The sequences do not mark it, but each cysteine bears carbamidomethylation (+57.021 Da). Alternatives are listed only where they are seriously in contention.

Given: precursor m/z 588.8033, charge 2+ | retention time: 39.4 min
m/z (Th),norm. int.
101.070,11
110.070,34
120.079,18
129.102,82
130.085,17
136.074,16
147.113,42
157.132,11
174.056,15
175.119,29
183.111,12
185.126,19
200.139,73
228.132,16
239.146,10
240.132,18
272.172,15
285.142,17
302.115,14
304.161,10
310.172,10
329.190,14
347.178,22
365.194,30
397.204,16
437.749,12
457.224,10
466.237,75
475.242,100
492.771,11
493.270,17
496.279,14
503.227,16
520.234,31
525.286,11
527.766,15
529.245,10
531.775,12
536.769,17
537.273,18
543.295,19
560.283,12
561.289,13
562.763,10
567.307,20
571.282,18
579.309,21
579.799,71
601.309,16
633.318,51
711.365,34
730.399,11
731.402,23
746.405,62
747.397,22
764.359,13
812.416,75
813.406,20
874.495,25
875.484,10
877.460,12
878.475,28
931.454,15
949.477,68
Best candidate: NIHTGEKSYK
Certainty: near certain
Chemical formula: C51H81N15O17; Calculated mass: 1175.5935 Da; Error: -1.2 ppm; Intensity explained: 50%; Order not fixed by the main ion series: G5-K7
Assigned peaks: 110.07 imm(H), 129.10 y1-H2O, 130.09 y1-NH3, 136.07 imm(Y), 147.11 y1, 200.14 a2, 228.13 b2, 310.17 y2, 347.18 b3-H2O, 365.19 b3, 397.20 y3, 466.24 b4, 475.24 y8++, 531.78 y9++, 579.80 p-H2O++, 711.37 y6, 812.42 y7, 931.45 y8-H2O, 949.48 y8

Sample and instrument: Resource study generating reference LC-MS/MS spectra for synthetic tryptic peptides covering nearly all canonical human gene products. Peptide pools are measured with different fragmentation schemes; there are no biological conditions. Sample details: run type: standard. Fragmentation = HCD. Sample: chemically synthesised peptides.